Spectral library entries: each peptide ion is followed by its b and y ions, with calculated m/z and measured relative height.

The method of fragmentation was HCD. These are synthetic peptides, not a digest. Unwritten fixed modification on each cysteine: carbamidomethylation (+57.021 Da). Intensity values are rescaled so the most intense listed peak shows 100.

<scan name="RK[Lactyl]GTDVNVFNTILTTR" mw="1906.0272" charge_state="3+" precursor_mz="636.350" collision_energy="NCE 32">
<mzs>175.119 189.111 276.167 315.664 365.198 377.214 414.246 422.220 471.754 490.298 515.294 532.809 545.288 603.382 630.321 639.364 652.833 704.430 729.389 765.917 818.473 843.432 942.500 965.541 1064.610 1089.569 1178.653 1203.612 1304.659 1417.743</mzs>
<intensities>23 1 9 7 13 26 1 19 21 56 4 1 4 37 56 3 10 31 32 1 66 100 38 60 4 7 2 2 2 1</intensities>
<assignment>"y1" "y3^2" "y2" "b5^2" "b6^2" "y3" "b3" "b7^2" "b8^2" "y4" "b4" "y9^2" "b9^2" "y5" "b5" "y11^2" "b11^2" "y6" "b6" "b13^2" "y7" "b7" "b8" "y8" "y9" "b9" "y10" "b10" "b11" "b12"</assignment>
</scan>

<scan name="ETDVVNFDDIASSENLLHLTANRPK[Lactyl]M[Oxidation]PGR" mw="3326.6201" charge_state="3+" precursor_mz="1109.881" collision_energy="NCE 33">
<mzs>175.119 231.098 346.124 445.193 544.261 608.317 903.494 1011.531 1055.047 1090.566 1147.108 1204.621 1262.135 1335.669 1392.690 1442.224</mzs>
<intensities>92 17 100 61 15 12 11 26 29 90 42 52 59 44 99 48</intensities>
<assignment>"y1" "b2" "b3" "b4" "b5" "y10^2" "y15^2" "y17^2" "y18^2" "y19^2" "y20^2" "y21^2" "y22^2" "y23^2" "y24^2" "y25^2"</assignment>
</scan>

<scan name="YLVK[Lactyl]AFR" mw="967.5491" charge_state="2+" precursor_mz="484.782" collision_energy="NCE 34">
<mzs>175.119 277.155 297.174 322.187 393.224 593.341 692.409 805.493</mzs>
<intensities>82 19 7 10 21 54 100 23</intensities>
<assignment>"y1" "b2" "y4^2" "y2" "y3" "y4" "y5" "y6"</assignment>
</scan>

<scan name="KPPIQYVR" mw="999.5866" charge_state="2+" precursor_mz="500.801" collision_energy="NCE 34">
<mzs>175.119 226.155 274.187 339.700 388.227 436.753 437.251 565.309 678.393 775.446 826.482 872.499</mzs>
<intensities>12 9 1 1 18 85 40 14 12 100 1 31</intensities>
<assignment>"y1" "b2" "y2" "y5^2" "y6^2" "y7^2" "y3" "y4" "y5" "y6" "b7" "y7"</assignment>
</scan>